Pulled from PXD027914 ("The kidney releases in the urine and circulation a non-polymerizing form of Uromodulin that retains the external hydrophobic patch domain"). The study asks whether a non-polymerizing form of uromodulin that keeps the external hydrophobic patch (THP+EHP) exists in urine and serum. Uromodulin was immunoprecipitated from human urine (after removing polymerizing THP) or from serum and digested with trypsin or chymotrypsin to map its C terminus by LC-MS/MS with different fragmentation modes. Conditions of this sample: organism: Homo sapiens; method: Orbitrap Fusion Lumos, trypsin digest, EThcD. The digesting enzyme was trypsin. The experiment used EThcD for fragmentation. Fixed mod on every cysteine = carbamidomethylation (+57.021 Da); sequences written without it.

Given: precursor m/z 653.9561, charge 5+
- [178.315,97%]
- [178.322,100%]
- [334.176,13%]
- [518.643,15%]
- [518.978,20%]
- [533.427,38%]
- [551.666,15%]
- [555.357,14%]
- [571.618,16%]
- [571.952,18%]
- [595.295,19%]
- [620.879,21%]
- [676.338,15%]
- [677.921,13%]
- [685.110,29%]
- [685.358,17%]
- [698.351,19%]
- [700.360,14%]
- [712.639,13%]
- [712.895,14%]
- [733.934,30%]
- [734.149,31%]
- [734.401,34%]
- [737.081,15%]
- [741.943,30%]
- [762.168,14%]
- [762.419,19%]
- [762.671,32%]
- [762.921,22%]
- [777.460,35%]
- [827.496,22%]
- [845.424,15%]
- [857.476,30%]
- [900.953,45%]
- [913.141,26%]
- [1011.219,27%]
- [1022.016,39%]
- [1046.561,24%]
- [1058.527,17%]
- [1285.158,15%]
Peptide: GYLSPYFVNKPDTMVAELDSPLILLVDKK
Confidence: high, 90%
Next best: n/a
Mods: none
Molecular formula: C152H241N33O44S
Monoisotopic mass: 3264.7356 Da
Share of listed intensity explained: 33%
Cleavages seen: 9 of 28
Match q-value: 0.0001
Precursor neutral mass: 3264.744 Da
Fragment matches:
y11++	620.879
y13++ +EL	741.943
y14++ +A	777.460
y14+++	518.643
y15+++ +V	551.666
z10++	555.357
z13++ +ELD	733.934
z20+++	737.081
b3 +GYL	334.176
c6	698.351
c7 +F	845.424
c9 +VN	1058.527
c16++	900.953
c18++ +EL	1022.016
y14+++ 13C	518.978